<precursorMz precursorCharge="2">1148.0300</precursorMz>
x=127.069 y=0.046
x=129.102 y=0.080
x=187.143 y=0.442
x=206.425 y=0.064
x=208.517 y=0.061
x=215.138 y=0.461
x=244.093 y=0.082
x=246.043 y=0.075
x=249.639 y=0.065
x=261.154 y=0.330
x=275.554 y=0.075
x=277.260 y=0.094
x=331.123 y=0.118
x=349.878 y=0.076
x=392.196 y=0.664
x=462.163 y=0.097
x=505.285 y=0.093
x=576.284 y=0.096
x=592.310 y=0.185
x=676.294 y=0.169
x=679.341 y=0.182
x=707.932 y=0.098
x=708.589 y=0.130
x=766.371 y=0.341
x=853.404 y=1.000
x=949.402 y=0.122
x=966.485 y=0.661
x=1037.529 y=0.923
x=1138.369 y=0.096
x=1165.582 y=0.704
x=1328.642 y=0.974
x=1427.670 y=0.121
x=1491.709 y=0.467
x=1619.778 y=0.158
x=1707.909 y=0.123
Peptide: TLMSN[+0.9840]QQYYQALSSSSIMNK [tentative, 55%]; alternatively TLMSNQ[+0.9840]QYYQALSSSSIMNK [tentative, 45%]
Protein: Tropomodulin-1 (TMOD1, P28289); Protein's organism: Homo sapiens; Neutral mass: 2294.045 Da
Ions assigned for the first candidate:
  261.154 y2
  392.196 y3
  505.285 y4
  592.310 y5
  679.341 y6
  766.371 y7
  853.404 y8
  966.485 y9
  1037.529 y10
  1165.582 y11
  1328.642 y12
  1491.709 y13
  1619.778 y14
  215.138 b2
  676.294 b6
  129.102 y1-18
  949.402 b8-18
  187.143 a2
  244.093 N[+0.9840]Q internal
  331.123 SN[+0.9840]Q internal
  462.163 MSN[+0.9840]Q internal

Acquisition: This sample is of Homo sapiens origin. The experiment used HCD for fragmentation.